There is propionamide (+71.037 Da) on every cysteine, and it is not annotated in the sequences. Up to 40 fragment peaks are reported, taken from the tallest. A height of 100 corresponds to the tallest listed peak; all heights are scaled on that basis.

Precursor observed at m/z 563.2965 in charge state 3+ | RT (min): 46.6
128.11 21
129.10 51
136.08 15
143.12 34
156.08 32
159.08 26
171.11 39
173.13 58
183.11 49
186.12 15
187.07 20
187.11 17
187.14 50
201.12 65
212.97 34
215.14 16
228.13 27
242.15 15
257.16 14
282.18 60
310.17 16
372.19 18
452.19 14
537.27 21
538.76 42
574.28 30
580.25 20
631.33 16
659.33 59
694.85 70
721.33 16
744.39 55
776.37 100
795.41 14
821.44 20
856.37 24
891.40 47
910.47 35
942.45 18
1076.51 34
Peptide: unidentified
Measured neutral mass: 1686.868 Da

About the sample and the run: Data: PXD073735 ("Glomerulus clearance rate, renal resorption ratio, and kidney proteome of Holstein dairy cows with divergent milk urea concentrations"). The sample originates from Bos taurus. Sample details: strain: German Holstein; material: kidney cortex and medulla; medium: total mixed ration, 15% crude protein. The protease here was trypsin. Which instrument? Q Exactive HF.